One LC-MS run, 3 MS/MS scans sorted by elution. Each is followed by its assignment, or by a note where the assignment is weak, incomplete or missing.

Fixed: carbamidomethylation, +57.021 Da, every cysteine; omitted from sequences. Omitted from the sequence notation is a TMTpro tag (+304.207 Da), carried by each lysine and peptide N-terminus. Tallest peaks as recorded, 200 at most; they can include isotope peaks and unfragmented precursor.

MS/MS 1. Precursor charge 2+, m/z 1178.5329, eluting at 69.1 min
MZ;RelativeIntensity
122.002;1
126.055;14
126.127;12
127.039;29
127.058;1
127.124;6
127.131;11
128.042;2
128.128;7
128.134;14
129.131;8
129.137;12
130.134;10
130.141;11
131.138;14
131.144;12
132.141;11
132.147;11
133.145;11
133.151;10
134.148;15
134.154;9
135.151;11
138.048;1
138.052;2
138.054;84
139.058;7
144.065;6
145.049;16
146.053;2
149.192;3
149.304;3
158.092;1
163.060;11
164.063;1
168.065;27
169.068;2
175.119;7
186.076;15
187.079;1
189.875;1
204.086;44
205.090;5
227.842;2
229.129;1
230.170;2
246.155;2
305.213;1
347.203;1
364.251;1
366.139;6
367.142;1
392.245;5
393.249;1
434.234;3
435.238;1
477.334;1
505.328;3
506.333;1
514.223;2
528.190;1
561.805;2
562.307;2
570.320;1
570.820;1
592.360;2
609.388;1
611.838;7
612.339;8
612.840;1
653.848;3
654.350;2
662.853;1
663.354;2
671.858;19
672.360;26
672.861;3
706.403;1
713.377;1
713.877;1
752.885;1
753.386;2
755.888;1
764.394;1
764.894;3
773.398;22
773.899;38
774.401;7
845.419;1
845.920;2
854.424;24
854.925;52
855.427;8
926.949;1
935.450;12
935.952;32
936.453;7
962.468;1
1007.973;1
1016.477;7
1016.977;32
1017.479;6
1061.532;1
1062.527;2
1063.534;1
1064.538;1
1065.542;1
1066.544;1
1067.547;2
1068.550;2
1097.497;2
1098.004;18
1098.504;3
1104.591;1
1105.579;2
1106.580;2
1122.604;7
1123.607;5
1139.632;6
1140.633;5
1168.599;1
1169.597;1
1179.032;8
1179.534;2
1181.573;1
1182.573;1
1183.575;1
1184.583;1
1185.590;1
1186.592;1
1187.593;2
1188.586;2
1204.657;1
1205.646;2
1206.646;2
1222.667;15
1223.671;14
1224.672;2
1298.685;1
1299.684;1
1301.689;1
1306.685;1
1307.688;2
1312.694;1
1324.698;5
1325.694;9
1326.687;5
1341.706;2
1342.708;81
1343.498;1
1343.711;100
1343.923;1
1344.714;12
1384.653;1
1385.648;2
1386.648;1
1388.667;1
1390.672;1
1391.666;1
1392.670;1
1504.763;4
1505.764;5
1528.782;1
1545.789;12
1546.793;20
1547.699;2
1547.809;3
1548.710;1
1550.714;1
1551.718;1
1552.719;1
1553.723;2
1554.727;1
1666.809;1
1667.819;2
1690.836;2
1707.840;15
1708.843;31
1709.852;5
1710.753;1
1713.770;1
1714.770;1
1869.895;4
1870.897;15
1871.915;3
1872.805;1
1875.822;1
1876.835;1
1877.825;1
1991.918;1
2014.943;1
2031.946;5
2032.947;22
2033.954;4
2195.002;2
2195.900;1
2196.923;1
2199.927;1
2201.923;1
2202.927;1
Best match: SLSN[Glycan:HexNAc2Hex5]STAR (prob. 90%)
Modifications: an N-glycan of composition HexNAc2Hex5 on N4; Chemical formula: C86[13C]7H159N15[15N]2O52; Explained intensity: 61%; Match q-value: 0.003
Identified fragments: 175.119 (y1+), 246.155 (y2+), 347.203 (y3+), 434.234 (y4+), 392.245 (b1+), 505.328 (b2+), 592.360 (b3+), 706.403 (b4+), 158.092 (y1-NH3+), 477.334 (a2+), 138.054 (oxonium HexNAc fragment), 144.065 (oxonium HexNAc fragment), 168.065 (oxonium HexNAc-2H2O), 186.076 (oxonium HexNAc-H2O), 204.086 (oxonium HexNAc), 366.139 (oxonium HexHexNAc), 528.190 (oxonium Hex2HexNAc), 570.320 (Y0++), 671.858 (Y1++), 773.398 (Y2++), 854.424 (Y3++), 935.450 (Y4++), 1016.477 (Y5++), 1139.632 (Y0+), 1342.708 (Y1+), 1545.789 (Y2+), 1707.840 (Y3+), 1869.895 (Y4+), 2031.946 (Y5+), 305.213 (intact tag), 126.127 (reporter), 127.124 (reporter), 127.131 (reporter), 128.128 (reporter), 128.134 (reporter), 129.131 (reporter), 129.137 (reporter), 130.134 (reporter), 130.141 (reporter), 131.138 (reporter), 131.144 (reporter), 132.141 (reporter), 132.147 (reporter), 133.145 (reporter), 133.151 (reporter), 134.148 (reporter), 134.154 (reporter), 135.151 (reporter), 139.058 (oxonium HexNAc fragment iso1), 169.068 (oxonium HexNAc-2H2O iso1), 187.079 (oxonium HexNAc-H2O iso1), 205.090 (oxonium HexNAc iso1), 367.142 (oxonium HexHexNAc iso1), 393.249 (b1+ iso1), 435.238 (y4+ iso1), 506.333 (b2+ iso1), 570.820 (Y0++ iso1), 672.360 (Y1++ iso1), 672.861 (Y1++ iso2), 773.899 (Y2++ iso1), 774.401 (Y2++ iso2), 1140.633 (Y0+ iso1), 1343.711 (Y1+ iso1), 1344.714 (Y1+ iso2), 1546.793 (Y2+ iso1), 1547.809 (Y2+ iso2)

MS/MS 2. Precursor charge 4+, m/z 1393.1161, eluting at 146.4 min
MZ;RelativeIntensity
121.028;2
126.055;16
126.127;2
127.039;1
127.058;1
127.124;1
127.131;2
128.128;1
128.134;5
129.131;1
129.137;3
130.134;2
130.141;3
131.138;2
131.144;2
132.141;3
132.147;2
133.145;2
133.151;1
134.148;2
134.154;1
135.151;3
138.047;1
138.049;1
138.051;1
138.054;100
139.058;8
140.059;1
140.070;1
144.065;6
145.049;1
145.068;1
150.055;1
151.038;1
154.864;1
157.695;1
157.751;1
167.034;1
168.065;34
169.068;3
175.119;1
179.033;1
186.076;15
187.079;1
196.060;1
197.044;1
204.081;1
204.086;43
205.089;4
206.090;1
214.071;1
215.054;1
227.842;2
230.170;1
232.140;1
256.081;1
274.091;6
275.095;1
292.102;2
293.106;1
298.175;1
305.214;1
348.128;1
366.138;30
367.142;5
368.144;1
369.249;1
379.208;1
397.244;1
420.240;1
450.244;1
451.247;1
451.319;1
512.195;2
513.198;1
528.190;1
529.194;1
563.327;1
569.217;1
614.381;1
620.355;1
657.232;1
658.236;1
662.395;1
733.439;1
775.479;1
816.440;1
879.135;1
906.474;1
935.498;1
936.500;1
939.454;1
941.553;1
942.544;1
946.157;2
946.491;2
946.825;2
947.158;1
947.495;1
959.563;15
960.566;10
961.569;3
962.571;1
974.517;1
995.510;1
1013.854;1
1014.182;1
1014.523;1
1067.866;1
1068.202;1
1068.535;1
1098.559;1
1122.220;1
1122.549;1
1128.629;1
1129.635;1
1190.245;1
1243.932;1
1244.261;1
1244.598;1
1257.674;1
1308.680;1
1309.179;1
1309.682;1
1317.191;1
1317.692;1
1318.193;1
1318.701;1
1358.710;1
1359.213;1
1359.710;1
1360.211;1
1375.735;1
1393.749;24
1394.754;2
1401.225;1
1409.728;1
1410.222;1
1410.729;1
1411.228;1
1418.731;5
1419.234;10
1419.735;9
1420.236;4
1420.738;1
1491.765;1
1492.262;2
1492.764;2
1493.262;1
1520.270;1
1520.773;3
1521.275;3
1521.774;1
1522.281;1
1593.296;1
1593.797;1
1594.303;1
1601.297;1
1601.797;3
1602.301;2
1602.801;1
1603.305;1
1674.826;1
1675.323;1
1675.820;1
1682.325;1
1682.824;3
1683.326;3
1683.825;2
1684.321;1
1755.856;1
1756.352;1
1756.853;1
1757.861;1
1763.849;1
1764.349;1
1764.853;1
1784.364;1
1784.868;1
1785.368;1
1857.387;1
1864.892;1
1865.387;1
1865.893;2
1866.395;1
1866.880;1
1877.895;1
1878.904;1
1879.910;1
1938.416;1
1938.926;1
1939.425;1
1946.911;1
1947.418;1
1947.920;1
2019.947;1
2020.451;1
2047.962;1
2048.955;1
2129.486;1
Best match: no confident match

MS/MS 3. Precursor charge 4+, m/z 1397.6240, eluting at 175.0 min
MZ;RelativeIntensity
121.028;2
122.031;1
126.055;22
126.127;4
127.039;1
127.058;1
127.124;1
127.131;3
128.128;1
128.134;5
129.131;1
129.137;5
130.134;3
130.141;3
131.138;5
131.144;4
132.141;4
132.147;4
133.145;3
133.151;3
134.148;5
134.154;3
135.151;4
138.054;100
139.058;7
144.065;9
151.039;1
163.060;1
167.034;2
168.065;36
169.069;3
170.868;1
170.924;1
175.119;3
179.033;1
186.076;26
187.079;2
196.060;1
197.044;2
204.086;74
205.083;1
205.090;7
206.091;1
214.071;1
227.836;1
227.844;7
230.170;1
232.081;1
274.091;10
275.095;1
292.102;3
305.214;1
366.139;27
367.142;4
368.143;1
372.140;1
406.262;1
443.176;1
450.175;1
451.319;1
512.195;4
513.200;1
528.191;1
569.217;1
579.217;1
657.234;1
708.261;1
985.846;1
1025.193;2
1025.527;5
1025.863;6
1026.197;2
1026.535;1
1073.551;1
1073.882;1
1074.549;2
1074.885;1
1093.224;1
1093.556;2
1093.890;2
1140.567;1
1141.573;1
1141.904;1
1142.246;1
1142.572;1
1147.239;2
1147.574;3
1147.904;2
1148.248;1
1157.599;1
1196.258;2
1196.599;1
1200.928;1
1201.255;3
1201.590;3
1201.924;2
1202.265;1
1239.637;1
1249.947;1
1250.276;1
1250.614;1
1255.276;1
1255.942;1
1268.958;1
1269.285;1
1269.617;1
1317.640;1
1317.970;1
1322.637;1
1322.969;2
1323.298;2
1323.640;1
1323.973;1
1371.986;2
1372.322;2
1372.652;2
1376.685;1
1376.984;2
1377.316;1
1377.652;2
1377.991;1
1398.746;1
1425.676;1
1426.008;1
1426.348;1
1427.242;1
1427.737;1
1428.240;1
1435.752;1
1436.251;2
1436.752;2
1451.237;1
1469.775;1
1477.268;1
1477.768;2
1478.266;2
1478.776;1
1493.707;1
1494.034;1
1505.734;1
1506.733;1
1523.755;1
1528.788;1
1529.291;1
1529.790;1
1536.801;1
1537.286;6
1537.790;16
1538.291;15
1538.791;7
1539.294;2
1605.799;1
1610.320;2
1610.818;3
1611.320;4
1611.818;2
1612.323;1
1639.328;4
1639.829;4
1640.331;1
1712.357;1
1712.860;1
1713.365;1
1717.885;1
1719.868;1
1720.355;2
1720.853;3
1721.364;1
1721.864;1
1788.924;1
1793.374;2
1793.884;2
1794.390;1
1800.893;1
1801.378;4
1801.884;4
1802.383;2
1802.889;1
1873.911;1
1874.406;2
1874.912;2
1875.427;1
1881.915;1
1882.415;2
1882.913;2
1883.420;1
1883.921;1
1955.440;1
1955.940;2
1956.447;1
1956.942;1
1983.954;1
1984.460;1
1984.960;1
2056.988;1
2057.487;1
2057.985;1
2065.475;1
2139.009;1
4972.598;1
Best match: unassigned

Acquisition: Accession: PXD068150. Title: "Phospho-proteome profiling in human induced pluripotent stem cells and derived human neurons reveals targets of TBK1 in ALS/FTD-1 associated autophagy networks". Taxonomy: Homo sapiens. The sample: method: TMTpro 18-plex, Orbitrap HCD MS2. The proteins had been digested by trypsin. The data were collected using HCD fragmentation.